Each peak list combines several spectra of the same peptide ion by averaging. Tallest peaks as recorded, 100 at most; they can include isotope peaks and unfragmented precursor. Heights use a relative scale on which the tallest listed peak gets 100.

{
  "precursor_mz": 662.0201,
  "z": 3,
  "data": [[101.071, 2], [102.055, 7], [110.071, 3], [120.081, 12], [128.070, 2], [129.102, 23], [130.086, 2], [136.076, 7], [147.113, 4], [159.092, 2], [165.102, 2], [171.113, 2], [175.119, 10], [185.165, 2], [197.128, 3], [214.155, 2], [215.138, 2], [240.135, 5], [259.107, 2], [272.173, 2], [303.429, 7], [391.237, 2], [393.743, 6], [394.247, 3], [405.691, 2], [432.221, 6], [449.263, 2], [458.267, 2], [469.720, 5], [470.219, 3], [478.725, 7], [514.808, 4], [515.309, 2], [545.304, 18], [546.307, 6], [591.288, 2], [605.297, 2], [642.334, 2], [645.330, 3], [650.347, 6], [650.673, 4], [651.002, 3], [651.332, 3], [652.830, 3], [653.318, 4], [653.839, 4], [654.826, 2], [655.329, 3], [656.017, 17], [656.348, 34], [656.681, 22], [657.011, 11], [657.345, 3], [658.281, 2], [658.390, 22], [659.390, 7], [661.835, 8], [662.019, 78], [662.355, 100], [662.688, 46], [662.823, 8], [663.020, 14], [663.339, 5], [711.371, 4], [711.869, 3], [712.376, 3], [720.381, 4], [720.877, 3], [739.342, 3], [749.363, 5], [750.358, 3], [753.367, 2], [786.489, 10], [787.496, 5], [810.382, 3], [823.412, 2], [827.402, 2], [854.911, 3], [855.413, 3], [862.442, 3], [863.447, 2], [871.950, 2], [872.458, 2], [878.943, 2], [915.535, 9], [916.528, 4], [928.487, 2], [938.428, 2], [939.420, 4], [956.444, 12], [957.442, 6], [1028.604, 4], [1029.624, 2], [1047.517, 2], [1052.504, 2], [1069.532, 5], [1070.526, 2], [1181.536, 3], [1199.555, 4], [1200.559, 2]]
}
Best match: QLERDNAELEKLIQER
Confidence: 99%
Close rivals: none
Chemical formula: C83H142N26O30
Monoisotopic mass: 1983.0385 Da
Intensity explained: 76%
Backbone bonds with an ion: 10 of 15
Order not shown by the fragments: E3-A7, Q14-E15
Peaks accounted for: 175.119: y1 +R, 432.221: y3 +QE, 545.304: y4 +I, 658.390: y5 +L, 786.489: y6 +K, 393.743: y6^2+, 915.535: y7 +E, 458.267: y7^2+, 1028.604: y8 +L, 514.808: y8^2+, 871.950: y14^2+, 928.487: y15^2+ +L, 827.402: b7, 956.444: b8 +E, 478.725: b8^2+, 1069.532: b9 +L, 720.381: b12^2+ +EKL, 449.263: y7-H2O^2+, 739.342: b6-NH3, 810.382: b7-NH3, 405.691: b7-NH3^2+, 938.428: b8-H2O, 939.420: b8-NH3, 469.720: b8-H2O^2+, 1052.504: b9-NH3, 1181.536: b10-NH3, 654.826: b11-H2O^2+, 655.329: b11-NH3^2+, 711.371: b12-H2O^2+, 101.071: a1, 214.155: a2, 656.017: precursor-H2O^3+, 656.348: precursor-NH3^3+, 662.019: precursor^3+, 102.055: imm(E), 394.247: y6^2+ M+1, 470.219: b8-H2O^2+ M+1, 515.309: y8^2+ M+1, 546.307: y4 M+1, 656.681: precursor-NH3^3+ M+1, 657.011: precursor-NH3^3+ M+2, 657.345: precursor-NH3^3+ M+3, 659.390: y5 M+1, 662.355: precursor^3+ M+1, 662.688: precursor^3+ M+2, 663.020: precursor^3+ M+3, 711.869: b12-H2O^2+ M+1, 712.376: b12-H2O^2+ M+2, 720.877: b12^2+ M+1, 787.496: y6 M+1, 872.458: y14^2+ M+1, 916.528: y7 M+1, 957.442: b8 M+1, 1029.624: y8 M+1, 1070.526: b9 M+1

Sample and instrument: The sample derives from Escherichia coli. Peptide fragmentation: HCD.